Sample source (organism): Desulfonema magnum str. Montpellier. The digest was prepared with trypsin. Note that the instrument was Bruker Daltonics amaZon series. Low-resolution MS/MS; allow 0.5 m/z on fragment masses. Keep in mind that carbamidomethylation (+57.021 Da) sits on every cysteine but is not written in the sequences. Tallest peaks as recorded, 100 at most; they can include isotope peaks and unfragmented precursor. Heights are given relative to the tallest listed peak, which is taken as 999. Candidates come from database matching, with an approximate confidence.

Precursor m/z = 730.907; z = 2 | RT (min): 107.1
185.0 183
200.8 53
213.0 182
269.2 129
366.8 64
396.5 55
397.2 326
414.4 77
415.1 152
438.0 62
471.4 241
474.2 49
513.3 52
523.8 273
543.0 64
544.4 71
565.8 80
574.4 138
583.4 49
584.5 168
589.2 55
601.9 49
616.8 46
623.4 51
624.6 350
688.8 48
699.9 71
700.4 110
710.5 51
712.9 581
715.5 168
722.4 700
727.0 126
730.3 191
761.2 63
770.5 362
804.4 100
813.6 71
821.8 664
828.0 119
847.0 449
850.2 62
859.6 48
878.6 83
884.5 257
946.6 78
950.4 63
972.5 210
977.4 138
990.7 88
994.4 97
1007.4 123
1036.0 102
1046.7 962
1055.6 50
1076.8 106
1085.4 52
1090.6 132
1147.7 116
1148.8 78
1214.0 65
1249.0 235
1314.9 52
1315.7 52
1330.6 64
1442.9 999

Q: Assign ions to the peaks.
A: 414.4: y4; 471.4: y5; 584.5: y6; 715.5: y7; 878.6: y8; 1046.7: y10; 523.8: y10(2+); 1147.7: y11; 574.4: y11(2+); 1249.0: y12; 213.0: b2; 415.1: b4; 583.4: b6; 990.7: b9; 1314.9: b13; 397.2: b4-H2O; 859.6: b8-H2O; 972.5: b9-H2O; 185.0: a2; 1148.8: y11+i; 1315.7: b13+i

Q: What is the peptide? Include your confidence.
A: {"IVTTPAYMLGPGIK": "high, 99%"}